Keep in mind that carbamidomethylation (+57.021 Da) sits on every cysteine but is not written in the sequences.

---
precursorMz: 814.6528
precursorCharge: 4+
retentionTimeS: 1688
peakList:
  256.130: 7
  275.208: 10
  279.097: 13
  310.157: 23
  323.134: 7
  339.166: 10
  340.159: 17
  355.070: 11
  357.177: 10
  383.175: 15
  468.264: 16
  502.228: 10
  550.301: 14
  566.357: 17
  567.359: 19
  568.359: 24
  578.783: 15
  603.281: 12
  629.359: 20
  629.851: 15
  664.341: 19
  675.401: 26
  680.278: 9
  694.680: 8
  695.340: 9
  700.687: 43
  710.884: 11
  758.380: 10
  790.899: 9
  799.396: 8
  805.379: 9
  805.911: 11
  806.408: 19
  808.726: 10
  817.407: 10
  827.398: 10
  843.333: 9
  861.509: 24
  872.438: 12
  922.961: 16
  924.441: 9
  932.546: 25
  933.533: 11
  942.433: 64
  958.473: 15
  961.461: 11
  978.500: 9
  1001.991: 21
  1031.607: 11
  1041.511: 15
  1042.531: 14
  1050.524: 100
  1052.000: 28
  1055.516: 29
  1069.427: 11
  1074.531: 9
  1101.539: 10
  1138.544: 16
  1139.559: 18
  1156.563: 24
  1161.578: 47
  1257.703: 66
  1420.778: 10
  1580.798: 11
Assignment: NPQPINYDLTPSATYCYPEVASVGLTEKK
Certainty: almost certain
Chemical formula: C145H223N35O48S; Calculated mass: 3254.5805 Da; Precursor mass error: +0.5 ppm; Bonds covered: 19 of 28; Stretches of unproven order: N1-Q3, P4-I5, P18-E19, S22-V23, G24-E27
Identified fragments:
mz,ion
275.208,y2
675.401,y6
861.509,y8
932.546,y9
1031.607,y10
1257.703,y12
629.359,y12++
1420.778,y13
710.884,y13++
1580.798,y14
790.899,y14++
872.438,y15++
922.961,y16++
958.473,y17++
1001.991,y18++
1050.524,y19++
700.687,y19+++
340.159,b3
550.301,b5
664.341,b6
827.398,b7
942.433,b8
1055.516,b9
1156.563,b10
1041.511,y19-H2O++
323.134,b3-NH3
1138.544,b10-H2O
1139.559,b10-NH3
256.130,internal PSA
279.097,internal YD
357.177,internal TPSA
603.281,internal PINYD

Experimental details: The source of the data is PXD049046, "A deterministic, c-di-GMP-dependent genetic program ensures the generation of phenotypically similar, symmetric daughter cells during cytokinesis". The origin of the sample is Myxococcus xanthus. Recorded for this sample: material: cells; treatment: biotin 100 µM and cephalexin 35 µg/ml; time: 4 h; medium: 1% CTT liquid medium; extract: streptavidin enrichment of biotinylated proteins, on-bead tryptic digest. Protease for the digest: trypsin. The peptide ions were fragmented by HCD; the mass spectrometer was Orbitrap Exploris 480.